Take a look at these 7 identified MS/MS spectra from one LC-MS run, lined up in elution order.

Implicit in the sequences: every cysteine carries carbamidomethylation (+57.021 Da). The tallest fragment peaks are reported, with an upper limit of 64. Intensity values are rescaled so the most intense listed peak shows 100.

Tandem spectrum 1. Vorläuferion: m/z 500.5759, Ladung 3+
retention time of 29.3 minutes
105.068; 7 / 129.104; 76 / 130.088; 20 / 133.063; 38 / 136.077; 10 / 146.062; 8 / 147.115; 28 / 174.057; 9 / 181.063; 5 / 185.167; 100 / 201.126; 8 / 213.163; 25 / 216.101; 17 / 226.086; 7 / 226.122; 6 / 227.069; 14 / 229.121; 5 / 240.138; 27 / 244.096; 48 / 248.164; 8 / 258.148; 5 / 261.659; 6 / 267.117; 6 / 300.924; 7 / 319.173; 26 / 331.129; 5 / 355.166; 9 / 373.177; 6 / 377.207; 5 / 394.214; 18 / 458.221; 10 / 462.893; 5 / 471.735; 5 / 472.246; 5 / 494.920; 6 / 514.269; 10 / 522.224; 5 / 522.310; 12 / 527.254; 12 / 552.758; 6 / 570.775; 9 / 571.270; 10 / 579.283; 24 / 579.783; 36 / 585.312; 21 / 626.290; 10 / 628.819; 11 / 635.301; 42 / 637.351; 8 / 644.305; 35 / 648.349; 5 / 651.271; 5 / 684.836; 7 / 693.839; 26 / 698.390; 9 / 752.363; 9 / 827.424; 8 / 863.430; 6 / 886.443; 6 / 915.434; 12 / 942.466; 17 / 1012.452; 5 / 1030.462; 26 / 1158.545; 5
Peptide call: DQVSQDEIAHETK, probability 0.99
Mass error: +10.6 ppm | Bond coverage: 10 of 12 | From protein: Elongation factor Ts (tsf, A0AAW9JZS4) | Protein's organism: Carnobacterium maltaromaticum | Observed mass: 1498.706 Da | Stretches of unproven order: D1-Q2, S4-Q5
Assigned peaks: y1-18 at 129.104 | b2 at 244.096 | y1 at 147.115 | y10^2 at 579.283 | y5 at 585.312 | y1-17 at 130.088 | y8 at 942.466 | a2 at 216.101 | b2-17 at 227.069 | y9-17^2 at 527.254 | y11^2 at 628.819 | y4 at 514.269 | y10-17^2 at 570.775 | y6 at 698.390 | y2 at 248.164 | y7 at 827.424 | b2-18 at 226.086 | y8^2 at 471.735 | y3 at 377.207 | internal SQD at 331.129

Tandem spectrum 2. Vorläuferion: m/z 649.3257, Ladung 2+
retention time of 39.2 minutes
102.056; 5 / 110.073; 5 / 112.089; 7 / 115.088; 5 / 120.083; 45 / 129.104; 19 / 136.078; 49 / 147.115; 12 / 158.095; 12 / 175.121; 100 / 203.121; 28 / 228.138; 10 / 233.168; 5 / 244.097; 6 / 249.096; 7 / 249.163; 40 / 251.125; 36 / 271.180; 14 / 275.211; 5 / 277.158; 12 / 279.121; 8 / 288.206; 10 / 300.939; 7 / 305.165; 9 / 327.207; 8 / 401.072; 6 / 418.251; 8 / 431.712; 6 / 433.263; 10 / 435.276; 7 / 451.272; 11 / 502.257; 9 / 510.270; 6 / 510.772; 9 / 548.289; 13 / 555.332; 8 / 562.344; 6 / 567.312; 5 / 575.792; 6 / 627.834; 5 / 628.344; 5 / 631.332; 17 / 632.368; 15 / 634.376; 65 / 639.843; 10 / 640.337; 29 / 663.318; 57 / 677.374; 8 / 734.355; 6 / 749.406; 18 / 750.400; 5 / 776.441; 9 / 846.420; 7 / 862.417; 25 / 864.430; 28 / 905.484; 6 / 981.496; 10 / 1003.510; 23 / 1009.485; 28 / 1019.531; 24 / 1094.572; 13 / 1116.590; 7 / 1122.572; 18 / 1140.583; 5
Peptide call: FMNEVDTWKK, probability 0.99
Mass error: +15.1 ppm | Bond coverage: 8 of 9 | Observed mass: 1296.637 Da | Stretches of unproven order: T7-W8
Assigned peaks: F immonium at 120.083 | a2 at 251.125 | y8 at 1019.531 | y1-18 at 129.104 | y1 at 147.115 | y6 at 776.441 | b2 at 279.121 | y5 at 677.374 | y9^2 at 575.792 | y8^2 at 510.270 | y7 at 905.484 | y4 at 562.344 | y2 at 275.211 | E immonium at 102.056

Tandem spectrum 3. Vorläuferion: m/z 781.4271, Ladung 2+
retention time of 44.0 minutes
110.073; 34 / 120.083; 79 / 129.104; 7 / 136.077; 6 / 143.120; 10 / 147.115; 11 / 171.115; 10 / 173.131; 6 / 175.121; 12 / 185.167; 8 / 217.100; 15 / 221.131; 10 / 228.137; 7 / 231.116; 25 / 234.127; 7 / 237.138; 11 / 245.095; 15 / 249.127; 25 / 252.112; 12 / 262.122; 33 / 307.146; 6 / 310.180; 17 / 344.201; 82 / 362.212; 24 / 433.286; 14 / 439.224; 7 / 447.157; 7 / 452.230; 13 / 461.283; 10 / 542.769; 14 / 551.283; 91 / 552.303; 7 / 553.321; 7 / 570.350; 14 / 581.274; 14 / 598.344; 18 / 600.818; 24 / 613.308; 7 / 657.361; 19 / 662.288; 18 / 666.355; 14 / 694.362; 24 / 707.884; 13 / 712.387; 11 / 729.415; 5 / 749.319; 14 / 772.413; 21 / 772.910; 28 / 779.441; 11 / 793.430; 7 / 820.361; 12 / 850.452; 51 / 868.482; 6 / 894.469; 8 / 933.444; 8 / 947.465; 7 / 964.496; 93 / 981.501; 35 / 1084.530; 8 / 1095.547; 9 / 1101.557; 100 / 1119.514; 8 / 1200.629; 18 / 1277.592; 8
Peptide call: FTLVHNGVIENYR, probability 0.90
Mass error: +22.2 ppm | Bond coverage: 11 of 12 | From protein: Glutamine--fructose-6-phosphate aminotransferase [isomerizing] (glmS, A0AAW9JYT9) | Protein's organism: Carnobacterium maltaromaticum | Observed mass: 1560.840 Da | Stretches of unproven order: N11-Y12
Assigned peaks: y9 at 1101.557 | y8 at 964.496 | y9^2 at 551.283 | b3-18 at 344.201 | F immonium at 120.083 | y7 at 850.452 | H immonium at 110.073 | prec-17^2 at 772.910 | b2 at 249.127 | b2-18 at 231.116 | y5 at 694.362 | y10^2 at 600.818 | b3 at 362.212 | prec-18^2 at 772.413 | y11^2 at 657.361 | y10 at 1200.629 | b5 at 598.344 | a5 at 570.350 | y9-17^2 at 542.769 | a4 at 433.286 | y4 at 581.274 | y3 at 452.230 | y12^2 at 707.884 | y1 at 175.121 | internal HN at 252.112 | internal VH at 237.138 | b6 at 712.387 | a2 at 221.131 | b4 at 461.283 | y9-17 at 1084.530 | y8-17 at 947.465 | y6 at 793.430 | b8 at 868.482 | Y immonium at 136.077

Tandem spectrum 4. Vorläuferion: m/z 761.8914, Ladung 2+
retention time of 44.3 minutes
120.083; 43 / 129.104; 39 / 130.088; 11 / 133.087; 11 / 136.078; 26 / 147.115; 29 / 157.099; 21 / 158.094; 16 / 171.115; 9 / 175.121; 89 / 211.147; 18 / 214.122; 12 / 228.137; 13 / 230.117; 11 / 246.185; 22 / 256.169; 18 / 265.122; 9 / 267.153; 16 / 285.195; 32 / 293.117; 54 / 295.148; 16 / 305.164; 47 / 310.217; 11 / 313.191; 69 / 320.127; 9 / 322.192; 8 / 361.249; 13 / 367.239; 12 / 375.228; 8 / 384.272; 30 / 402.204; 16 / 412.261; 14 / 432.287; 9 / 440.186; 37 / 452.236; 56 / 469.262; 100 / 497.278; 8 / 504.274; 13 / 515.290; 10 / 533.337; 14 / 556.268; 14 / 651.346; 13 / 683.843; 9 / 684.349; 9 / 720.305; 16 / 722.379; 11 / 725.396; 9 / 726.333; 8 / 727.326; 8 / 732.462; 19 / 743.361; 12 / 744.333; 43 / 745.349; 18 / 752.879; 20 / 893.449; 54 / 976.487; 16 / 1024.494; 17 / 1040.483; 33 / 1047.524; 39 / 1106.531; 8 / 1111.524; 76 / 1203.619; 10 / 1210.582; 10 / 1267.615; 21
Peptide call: VGVGVAM[Oxidation]GNAFEEVK, probability 0.99
Mass error: +12.2 ppm | Bond coverage: 12 of 14 | From protein: Cof-type HAD-IIB family hydrolase (RAK27_16610, A0AAW9K9L6) | Protein's organism: Carnobacterium maltaromaticum | Observed mass: 1521.768 Da | Stretches of unproven order: V1-G2, G8-N9
Assigned peaks: y10 at 1111.524 | b4 at 313.191 | y8 at 893.449 | F immonium at 120.083 | a2 at 129.104 | y10-64 at 1047.524 | y9 at 1040.483 | a4 at 285.195 | y1 at 147.115 | y2 at 246.185 | b2 at 157.099 | y12 at 1267.615 | prec-18^2 at 752.879 | b3 at 256.169 | y9-64 at 976.487 | b5 at 412.261 | y10^2 at 556.268 | y4 at 504.274 | internal GVA at 228.137 | y5 at 651.346 | internal GVG at 214.122 | y1-17 at 130.088 | y6 at 722.379 | y11 at 1210.582 | y12-64 at 1203.619 | y13^2 iso1 at 684.349 | y13^2 at 683.843 | y3 at 375.228

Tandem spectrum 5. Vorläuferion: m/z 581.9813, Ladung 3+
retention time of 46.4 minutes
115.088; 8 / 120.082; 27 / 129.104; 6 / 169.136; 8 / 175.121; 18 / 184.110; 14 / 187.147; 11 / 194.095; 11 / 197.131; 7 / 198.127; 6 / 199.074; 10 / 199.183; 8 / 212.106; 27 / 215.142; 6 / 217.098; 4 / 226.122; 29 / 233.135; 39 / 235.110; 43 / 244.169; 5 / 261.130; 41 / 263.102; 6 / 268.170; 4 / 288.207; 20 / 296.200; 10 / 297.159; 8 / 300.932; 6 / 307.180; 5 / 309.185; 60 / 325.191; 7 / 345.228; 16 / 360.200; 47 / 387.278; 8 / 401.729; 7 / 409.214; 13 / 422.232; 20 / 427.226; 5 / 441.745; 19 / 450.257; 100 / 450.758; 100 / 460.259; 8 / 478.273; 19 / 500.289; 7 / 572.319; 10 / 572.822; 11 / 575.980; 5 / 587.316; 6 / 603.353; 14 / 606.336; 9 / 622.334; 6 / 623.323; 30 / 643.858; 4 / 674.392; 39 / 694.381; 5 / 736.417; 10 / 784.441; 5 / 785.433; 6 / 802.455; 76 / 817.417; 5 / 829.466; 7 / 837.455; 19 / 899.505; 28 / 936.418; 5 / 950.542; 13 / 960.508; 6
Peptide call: QDLTLNVMSNKPDLR, probability 0.90
Mass error: +13.5 ppm | Bond coverage: 8 of 14 | From protein: YfhO family protein (RAK27_06295, A0AAW9K4G4) | Protein's organism: Carnobacterium maltaromaticum | Observed mass: 1742.922 Da | Stretches of unproven order: Q1-L3, N6-V7, S9-K11, P12-D13
Assigned peaks: y2 at 288.207 | y1 at 175.121 | y4 at 500.289 | y7 at 829.466 | y10^2 at 587.316 | y8 at 960.508 | prec-18^3 at 575.980 | y12^2 at 694.381 | y11^2 at 643.858

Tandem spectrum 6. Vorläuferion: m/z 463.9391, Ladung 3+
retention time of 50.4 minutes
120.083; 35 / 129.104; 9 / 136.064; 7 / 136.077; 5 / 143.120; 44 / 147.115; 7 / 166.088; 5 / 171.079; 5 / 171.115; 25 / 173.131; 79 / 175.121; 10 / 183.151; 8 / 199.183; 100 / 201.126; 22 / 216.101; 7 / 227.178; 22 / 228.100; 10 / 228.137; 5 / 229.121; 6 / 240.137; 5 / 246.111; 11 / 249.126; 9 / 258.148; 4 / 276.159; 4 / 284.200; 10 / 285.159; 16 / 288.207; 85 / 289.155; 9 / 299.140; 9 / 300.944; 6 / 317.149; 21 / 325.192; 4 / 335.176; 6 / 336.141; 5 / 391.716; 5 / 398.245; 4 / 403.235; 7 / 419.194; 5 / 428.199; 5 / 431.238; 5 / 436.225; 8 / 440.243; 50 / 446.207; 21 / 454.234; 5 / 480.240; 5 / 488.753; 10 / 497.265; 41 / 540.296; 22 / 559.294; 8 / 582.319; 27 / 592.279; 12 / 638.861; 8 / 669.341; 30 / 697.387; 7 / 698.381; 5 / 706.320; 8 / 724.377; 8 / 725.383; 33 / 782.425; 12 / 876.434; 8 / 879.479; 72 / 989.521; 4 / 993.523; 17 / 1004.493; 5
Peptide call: LLGINPLEHDIR, probability 0.99
Mass error: +12.8 ppm | Bond coverage: 11 of 11 | From protein: Glycine--tRNA ligase alpha subunit (glyQ, A0AAW9JWU7) | Protein's organism: Carnobacterium maltaromaticum | Observed mass: 1388.795 Da | Stretches of unproven order: none
Assigned peaks: a2 at 199.183 | y2 at 288.207 | y7 at 879.479 | y7^2 at 440.243 | internal LG-28 at 143.120 | y8^2 at 497.265 | y5 at 669.341 | y10^2 at 582.319 | internal LG at 171.115 | b2 at 227.178 | y4 at 540.296 | internal DI-28 at 201.126 | y8 at 993.523 | internal GIN at 285.159 | y6 at 782.425 | internal PLEHD at 592.279 | y8-17^2 at 488.753 | y1 at 175.121 | b3 at 284.200 | y11^2 at 638.861 | y3 at 403.235 | y5^2 at 335.176 | internal DI at 229.121 | internal IN at 228.137 | y7-18^2 at 431.238 | internal NPLE at 454.234 | y6^2 at 391.716 | internal INP at 325.192 | internal LGIN at 398.245

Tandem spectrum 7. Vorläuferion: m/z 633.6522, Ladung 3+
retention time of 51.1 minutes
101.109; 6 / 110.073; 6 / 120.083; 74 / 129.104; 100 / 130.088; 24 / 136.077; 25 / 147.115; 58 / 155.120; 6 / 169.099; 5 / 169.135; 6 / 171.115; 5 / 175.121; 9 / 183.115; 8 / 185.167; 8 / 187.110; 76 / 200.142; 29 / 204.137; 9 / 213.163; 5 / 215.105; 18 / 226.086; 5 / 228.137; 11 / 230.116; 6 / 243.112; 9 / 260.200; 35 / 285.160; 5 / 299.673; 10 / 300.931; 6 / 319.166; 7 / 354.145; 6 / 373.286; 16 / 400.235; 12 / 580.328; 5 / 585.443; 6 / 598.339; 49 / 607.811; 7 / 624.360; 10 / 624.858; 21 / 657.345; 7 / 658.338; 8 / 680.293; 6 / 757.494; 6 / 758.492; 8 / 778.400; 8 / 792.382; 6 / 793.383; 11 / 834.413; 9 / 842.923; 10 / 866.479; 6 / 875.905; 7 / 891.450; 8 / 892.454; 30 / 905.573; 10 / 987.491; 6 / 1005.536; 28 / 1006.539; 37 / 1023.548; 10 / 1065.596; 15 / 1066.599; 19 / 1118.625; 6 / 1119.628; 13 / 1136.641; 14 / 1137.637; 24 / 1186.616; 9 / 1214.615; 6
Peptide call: DVENQVNSFFDKETVK, probability 0.90
Mass error: +15.3 ppm | Bond coverage: 7 of 15 | From protein: MapZ extracellular domain-containing protein (RAK27_18605, A0AAW9KBY0) | Protein's organism: Carnobacterium maltaromaticum | Observed mass: 1897.935 Da | Stretches of unproven order: N4-Q5, N7-F9, F10-V15
Assigned peaks: y1-18 at 129.104 | a2 at 187.110 | F immonium at 120.083 | y1 at 147.115 | y15^2 at 892.454 | y1-17 at 130.088 | b2 at 215.105 | y14^2 at 842.923 | y14-17^2 at 834.413 | y13^2 at 778.400 | y10^2 at 607.811 | y11^2 at 657.345 | y7 at 866.479 | y10 at 1214.615 | K immonium at 101.109
Another precursor seems to contribute: KACFGDLVLIK [z=2] - b2 at 200.142 | y2 at 260.200 | y3 at 373.286 | y5 at 585.443 | y7 at 757.494 | b7 at 792.382 | b8 at 891.450

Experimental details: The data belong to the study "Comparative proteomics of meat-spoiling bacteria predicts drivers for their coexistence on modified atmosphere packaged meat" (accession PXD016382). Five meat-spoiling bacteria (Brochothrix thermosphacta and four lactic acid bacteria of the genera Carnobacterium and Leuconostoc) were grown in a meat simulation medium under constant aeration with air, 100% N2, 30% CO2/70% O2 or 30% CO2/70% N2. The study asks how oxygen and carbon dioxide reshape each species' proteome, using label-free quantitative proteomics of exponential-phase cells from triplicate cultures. Protease for the digest: trypsin. Acquisition: HCD on Q Exactive HF-X.